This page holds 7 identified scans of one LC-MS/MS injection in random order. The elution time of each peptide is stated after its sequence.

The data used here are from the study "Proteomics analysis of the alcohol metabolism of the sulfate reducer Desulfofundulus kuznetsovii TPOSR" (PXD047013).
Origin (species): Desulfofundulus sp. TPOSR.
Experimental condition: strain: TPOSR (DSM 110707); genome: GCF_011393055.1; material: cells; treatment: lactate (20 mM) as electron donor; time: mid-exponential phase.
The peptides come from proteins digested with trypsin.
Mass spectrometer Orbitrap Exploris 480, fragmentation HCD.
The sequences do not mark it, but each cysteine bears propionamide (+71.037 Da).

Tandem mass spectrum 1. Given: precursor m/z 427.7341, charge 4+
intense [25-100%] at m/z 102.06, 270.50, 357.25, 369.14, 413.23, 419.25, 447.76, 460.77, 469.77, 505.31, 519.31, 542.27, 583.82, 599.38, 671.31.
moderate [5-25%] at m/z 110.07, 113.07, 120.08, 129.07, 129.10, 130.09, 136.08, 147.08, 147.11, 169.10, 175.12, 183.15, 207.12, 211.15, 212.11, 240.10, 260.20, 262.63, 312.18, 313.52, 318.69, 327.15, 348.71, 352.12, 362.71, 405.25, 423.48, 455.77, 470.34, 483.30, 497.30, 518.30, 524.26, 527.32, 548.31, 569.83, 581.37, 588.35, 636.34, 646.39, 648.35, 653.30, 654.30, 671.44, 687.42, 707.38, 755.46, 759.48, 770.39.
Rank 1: RRPAGWLTVEETHR
Certainty: 0.99
Next best: none
Ion assignments: imm E = 102.06, imm H = 110.07, int. AG = 129.07, int. PA = 169.10, y1 = 175.12, y3^2+ = 207.12, y4-18^2+ = 262.63, y2 = 312.18, b8^3+ = 313.52, y5-18^2+ = 327.15, b6^2+ = 362.71, y3 = 413.23, b7^2+ = 419.25, prec-17^4+ = 423.48, b8-18^2+ = 460.77, b8^2+ = 469.77, b9^2+ = 519.31, y4-18 = 524.26, y4 = 542.27, b10^2+ = 583.82, b11^2+ = 648.35, y5-18 = 653.30, y5-17 = 654.30, y5 = 671.31, b6-17 = 707.38, y6 = 770.39
Elution time: 17.7 minutes

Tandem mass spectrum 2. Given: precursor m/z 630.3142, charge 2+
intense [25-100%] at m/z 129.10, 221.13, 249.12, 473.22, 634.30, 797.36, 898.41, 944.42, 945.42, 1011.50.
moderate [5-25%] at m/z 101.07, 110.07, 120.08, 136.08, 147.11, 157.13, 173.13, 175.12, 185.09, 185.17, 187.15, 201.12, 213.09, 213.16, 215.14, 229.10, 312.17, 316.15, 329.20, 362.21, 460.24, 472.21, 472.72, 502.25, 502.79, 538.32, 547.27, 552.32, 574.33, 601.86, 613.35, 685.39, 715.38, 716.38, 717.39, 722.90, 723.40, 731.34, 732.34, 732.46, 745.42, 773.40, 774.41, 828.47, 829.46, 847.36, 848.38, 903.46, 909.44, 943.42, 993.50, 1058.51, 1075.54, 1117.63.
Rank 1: TFLTYSSMPGR
Certainty: 0.99
Next best: none
Ion assignments: imm F = 120.08, imm Y = 136.08, y1 = 175.12, a2 = 221.13, b2 = 249.12, y3-17 = 312.17, y3 = 329.20, b3 = 362.21, y4 = 460.24, y5 = 547.27, y6 = 634.30, y7 = 797.36, y8 = 898.41, y9-18 = 993.50, y9 = 1011.50
Elution time: 28.5 minutes

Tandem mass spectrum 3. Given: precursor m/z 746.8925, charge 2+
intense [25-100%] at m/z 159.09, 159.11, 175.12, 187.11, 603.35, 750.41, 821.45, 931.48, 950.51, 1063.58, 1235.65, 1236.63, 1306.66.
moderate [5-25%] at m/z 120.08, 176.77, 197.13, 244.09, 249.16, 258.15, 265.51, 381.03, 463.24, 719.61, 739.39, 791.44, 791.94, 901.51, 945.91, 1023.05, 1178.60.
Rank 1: SVAGDLEAFSELVR
Certainty: 0.99
Next best: none
Ion assignments: imm F = 120.08, a2 = 159.11, y1 = 175.12, b2 = 187.11, int. AGD = 244.09, b3 = 258.15, y5 = 603.35, y6 = 750.41, y7 = 821.45, y8 = 950.51, y9 = 1063.58, y10 = 1178.60, y11 = 1235.65, y12 = 1306.66
Elution time: 47.5 minutes

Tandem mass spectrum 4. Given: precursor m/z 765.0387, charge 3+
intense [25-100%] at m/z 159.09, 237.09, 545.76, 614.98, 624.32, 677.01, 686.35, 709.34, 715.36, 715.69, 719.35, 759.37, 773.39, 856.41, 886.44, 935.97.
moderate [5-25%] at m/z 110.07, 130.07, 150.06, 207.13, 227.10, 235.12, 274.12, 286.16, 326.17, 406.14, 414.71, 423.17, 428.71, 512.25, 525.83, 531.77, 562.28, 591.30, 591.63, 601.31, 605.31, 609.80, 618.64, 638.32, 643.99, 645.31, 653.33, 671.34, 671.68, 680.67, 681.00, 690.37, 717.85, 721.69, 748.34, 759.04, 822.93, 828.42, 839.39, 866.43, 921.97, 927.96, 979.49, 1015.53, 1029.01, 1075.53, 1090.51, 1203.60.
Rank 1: VYRGENHPHQAQKPEVWSM
Certainty: 0.99
Next best: none
Ion assignments: imm H = 110.07, y1 = 150.06, imm W = 159.09, int. HP-28 = 207.13, int. PE = 227.10, int. HP = 235.12, y2 = 237.09, int. WS = 274.12, int. VW = 286.16, int. PEV = 326.17, y3 = 423.17, b7^2+ = 428.71, int. PEVW = 512.25, b9^2+ = 545.76, int. PHQAQ = 562.28, b5 = 605.31, b10^2+ = 609.80, b11^2+ = 645.31, int. PHQAQK = 690.37, b12^2+ = 709.34, b6 = 719.35, y6 = 748.34, prec-18^3+ = 759.04, prec-17^3+ = 759.37, b13^2+ = 773.39, a7 = 828.42, b7-17 = 839.39, b7 = 856.41, b15^2+ = 886.44, b16^2+ = 935.97, b17^2+ = 1029.01, y9 = 1075.53, b9 = 1090.51, y10 = 1203.60
Elution time: 18.0 minutes

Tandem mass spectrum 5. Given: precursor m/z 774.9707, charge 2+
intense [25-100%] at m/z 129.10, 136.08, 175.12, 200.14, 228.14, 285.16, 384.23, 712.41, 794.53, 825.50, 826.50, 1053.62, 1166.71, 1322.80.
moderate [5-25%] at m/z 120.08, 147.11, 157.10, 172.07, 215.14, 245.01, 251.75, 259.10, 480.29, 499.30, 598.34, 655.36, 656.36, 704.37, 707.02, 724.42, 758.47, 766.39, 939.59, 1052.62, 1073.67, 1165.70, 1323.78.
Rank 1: NIGVLNLLPGNLGVR
Certainty: 0.99
Next best: none
Ion assignments: int. GV-28 = 129.10, int. GV = 157.10, int. GN = 172.07, y1 = 175.12, a2 = 200.14, b2 = 228.14, b3 = 285.16, b4 = 384.23, b5-17 = 480.29, y6-17 = 598.34, y7 = 712.41, y8 = 825.50, y10 = 1052.62, y11 = 1165.70
Elution time: 45.2 minutes

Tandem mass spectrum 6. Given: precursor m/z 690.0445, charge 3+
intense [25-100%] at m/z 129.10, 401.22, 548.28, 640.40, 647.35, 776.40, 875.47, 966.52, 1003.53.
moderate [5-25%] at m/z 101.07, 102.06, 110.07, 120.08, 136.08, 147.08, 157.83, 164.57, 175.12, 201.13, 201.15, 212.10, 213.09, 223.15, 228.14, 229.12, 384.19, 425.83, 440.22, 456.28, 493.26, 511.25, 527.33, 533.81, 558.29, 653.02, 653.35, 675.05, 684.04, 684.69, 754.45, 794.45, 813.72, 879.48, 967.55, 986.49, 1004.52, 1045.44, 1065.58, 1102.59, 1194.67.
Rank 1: DKLVALNPDVQVEVFPER
Certainty: 0.98
Next best: none
Ion assignments: imm Q = 101.07, imm E = 102.06, imm F = 120.08, y1 = 175.12, int. VE-28 = 201.13, int. PD = 213.09, int. LN = 228.14, int. VE = 229.12, y3-17 = 384.19, y3 = 401.22, int. LNPD = 440.22, b4 = 456.28, y8-18^2+ = 493.26, b5 = 527.33, y4 = 548.28, b6 = 640.40, y5 = 647.35, prec-18^3+ = 684.04, b7 = 754.45, y6 = 776.40, y7 = 875.47, b9 = 966.52, y8-17 = 986.49, y8 = 1003.53, b10 = 1065.58, y9 = 1102.59
Elution time: 33.6 minutes

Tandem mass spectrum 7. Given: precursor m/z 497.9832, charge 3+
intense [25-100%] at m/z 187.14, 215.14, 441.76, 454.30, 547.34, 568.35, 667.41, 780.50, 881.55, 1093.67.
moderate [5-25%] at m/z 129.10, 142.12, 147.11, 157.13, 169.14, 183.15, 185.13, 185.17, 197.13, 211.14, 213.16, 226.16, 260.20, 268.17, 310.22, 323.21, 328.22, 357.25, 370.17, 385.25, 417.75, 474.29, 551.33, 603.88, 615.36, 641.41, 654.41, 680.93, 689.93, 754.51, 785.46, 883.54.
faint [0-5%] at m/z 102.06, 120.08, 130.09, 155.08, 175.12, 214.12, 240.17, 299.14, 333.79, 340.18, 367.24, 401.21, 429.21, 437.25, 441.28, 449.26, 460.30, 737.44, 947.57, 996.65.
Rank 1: IATIPLELRQPLK
Certainty: 0.99
Next best: none
Ion assignments: imm E = 102.06, y1-18 = 129.10, y1-17 = 130.09, y1 = 147.11, a2 = 157.13, b2 = 185.13, y2 = 260.20, b3-18 = 268.17, y3 = 357.25, y9^2+ = 547.34, b10^2+ = 568.35, y10^2+ = 603.88, y5 = 641.41, y11^2+ = 654.41, y12-18^2+ = 680.93, y12^2+ = 689.93, int. PLELRQ = 737.44, y7 = 883.54, y9 = 1093.67
Elution time: 29.2 minutes